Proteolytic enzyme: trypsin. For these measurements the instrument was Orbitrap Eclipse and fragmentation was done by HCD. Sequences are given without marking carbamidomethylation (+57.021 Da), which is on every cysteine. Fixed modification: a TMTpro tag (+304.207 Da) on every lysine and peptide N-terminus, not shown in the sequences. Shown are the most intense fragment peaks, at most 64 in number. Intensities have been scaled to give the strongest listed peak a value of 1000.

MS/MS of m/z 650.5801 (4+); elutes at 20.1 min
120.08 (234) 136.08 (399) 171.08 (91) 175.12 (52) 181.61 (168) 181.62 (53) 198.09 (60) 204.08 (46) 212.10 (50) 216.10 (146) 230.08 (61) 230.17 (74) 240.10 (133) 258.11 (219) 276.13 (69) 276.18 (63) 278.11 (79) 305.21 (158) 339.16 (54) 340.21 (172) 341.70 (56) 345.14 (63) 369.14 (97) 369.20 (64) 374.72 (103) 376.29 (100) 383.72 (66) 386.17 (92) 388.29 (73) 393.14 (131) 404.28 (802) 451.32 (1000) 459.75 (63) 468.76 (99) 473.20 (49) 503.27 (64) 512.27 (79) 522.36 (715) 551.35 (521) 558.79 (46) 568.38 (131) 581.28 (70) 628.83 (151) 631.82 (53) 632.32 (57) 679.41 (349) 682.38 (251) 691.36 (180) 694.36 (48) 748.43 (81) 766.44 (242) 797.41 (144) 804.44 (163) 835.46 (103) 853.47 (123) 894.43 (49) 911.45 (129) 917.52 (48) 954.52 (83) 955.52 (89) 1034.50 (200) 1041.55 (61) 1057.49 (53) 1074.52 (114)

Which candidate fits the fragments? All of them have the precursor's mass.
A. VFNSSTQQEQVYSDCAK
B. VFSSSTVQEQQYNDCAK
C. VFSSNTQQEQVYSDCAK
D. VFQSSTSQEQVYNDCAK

D, that is, VFQSSTSQEQVYNDCAK. Matched b and y ions: 7 for A, 10 for B, 7 for C and 14 for D.

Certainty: 99%
Interpreted peaks: 451.32 (y1), 404.28 (b1), 522.36 (y2), 551.35 (b2), 136.08 (imm(Y)), 679.41 (b3), 682.38 (y3), 766.44 (b4), 120.08 (imm(F)), 258.11 (internal QE), 305.21 (intact tag), 216.10 (internal QS), 797.41 (y4), 240.10 (internal QE-H2O), 393.14 (internal YND), 911.45 (y5), 853.47 (b5), 1074.52 (y6), 835.46 (b5-H2O), 376.29 (a1), 386.17 (internal QEQ), 955.52 (b6 isotope), 954.52 (b6), 748.43 (b4-H2O), 278.11 (internal YN), 276.13 (internal FQ), 345.14 (internal SQE), 1041.55 (b7), 230.08 (internal ND), 198.09 (internal QS-H2O), 341.70 (y3^2), 1057.49 (y6-NH3), 473.20 (internal SQEQ), 894.43 (y5-NH3)